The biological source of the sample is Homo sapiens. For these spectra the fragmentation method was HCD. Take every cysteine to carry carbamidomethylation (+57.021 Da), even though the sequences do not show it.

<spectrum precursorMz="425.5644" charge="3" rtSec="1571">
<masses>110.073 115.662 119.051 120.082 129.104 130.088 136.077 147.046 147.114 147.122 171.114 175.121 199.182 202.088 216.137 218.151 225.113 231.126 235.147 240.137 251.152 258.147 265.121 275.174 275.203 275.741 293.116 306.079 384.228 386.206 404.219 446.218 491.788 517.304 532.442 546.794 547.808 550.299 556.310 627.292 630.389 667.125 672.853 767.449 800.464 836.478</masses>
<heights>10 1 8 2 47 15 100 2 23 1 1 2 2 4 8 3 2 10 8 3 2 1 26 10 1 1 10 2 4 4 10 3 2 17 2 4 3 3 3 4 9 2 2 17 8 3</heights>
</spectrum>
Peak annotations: {"147.11": "y1 +K", "218.15": "y2 +A", "275.17": "y3 +G", "404.22": "y4 +E", "517.30": "y5 +L", "630.39": "y6 +L", "767.45": "y7 +H", "384.23": "y7^2", "491.79": "y9^2 +SK", "556.31": "y10^2 +E", "293.12": "b2 +YE", "129.10": "y1-18", "130.09": "y1-17", "258.15": "y3-17", "386.21": "y4-18", "627.29": "b5-18", "265.12": "a2", "216.14": "int SK", "251.15": "int HL", "110.07": "imm(H)", "136.08": "imm(Y)"}
Top candidate: YESKHLLEGAK
Chance of being right: 0.99
Formula: C57H91N15O18
Error: +3.7 ppm
Share of listed intensity explained: 80%
Bonds covered: 9 of 10
Protein's organism: Homo sapiens
Residues the ladder does not order: S3-K4